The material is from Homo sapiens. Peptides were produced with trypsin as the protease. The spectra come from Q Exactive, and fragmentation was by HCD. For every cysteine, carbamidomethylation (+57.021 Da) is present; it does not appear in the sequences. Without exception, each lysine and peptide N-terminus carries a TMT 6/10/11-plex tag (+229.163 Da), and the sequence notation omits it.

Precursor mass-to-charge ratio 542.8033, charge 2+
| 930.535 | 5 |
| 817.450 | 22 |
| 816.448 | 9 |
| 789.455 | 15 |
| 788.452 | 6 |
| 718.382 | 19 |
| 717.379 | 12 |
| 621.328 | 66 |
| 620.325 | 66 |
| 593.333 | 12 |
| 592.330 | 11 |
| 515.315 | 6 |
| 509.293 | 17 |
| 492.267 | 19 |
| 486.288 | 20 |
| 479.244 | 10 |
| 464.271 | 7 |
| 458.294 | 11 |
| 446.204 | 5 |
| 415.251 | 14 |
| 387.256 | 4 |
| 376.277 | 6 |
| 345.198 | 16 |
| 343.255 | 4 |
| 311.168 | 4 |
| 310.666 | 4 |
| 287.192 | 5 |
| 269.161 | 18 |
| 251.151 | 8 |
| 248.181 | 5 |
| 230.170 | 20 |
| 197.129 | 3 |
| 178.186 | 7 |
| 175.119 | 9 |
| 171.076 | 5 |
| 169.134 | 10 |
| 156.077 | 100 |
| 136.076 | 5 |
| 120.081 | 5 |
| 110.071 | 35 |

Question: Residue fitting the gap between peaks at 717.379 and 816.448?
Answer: They sit 99.069 apart, and that matches valine (V) (residue mass 99.068).

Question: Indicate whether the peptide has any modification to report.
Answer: No, none.

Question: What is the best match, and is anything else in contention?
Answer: DFQPVLH
Confidence: confident
Other contenders: n/a

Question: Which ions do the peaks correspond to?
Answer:
110.07 → immonium H
120.08 → immonium F
156.08 → y1
169.13 → int(PV-CO)
197.13 → int(PV)
230.17 → intact tag
251.15 → y2-H2O
269.16 → y2
345.20 → b1
464.27 → a2
492.27 → b2
592.33 → a3
620.33 → b3
717.38 → b4
788.45 → a5
816.45 → b5

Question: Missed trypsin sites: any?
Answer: The peptide contains none.

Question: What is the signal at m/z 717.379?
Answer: At m/z 717.379: b4, corresponding to the first 4 residues (DFQP), charge 1+.